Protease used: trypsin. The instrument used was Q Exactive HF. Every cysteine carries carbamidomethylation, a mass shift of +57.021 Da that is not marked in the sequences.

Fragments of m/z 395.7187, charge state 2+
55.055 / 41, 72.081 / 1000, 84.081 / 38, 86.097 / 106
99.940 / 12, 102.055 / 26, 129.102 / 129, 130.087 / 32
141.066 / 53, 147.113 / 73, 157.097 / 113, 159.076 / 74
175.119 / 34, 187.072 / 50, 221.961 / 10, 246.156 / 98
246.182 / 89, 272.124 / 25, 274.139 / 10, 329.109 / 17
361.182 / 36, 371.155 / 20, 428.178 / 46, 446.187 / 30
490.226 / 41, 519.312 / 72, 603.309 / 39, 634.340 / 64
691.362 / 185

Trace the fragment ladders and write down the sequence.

A neutral mass of 789.423 Da follows from the precursor at m/z 395.7187 with charge 2+.

Reading the y ions from the C-terminus, with water plus a proton (19.018) as the start:
y1 147.113: +128.095 = K
y2 246.182: +99.069 = V
y? 519.312: +273.130 = a gap that fits C(+57.02) + L/I, or S + W (order open)
y? 634.340: +115.028 = D
y? 691.362: +57.022 = G
What remains between the final y ion and the whole peptide (MH+)? 99.07 = V

b ions read from the N-terminal end; the starting point is a proton (1.007):
b? 157.097: +156.090 = a gap that fits R, or G + V (order open)
b? 272.124: +115.027 = D
b? 446.187: +174.063 = maybe S + S
Beyond the last b ion, up to the whole peptide (MH+, less water): 326.23 = an unread stretch

The complement of y 246.182 lies 99.07 from b 446.187: V

Together the steps give VGD<gap 174.063>VVK, with each open stretch written as its mass.

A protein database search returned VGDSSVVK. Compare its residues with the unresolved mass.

SS weighs 174.064, for the gap of 174.063.
Calculated mass 789.423 Da; observed 789.423 Da.

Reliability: confident
Fragment annotation: 147.113: y(1); 246.182: y(2); 519.312: y(5); 634.340: y(6); 691.362: y(7); 157.097: b(2); 272.124: b(3); 446.187: b(5); 130.087: y(1)-NH3; 428.178: b(5)-H2O; 129.102: a(2); 274.139: int SSV; 72.081: immonium V; 84.081: immonium K-NH3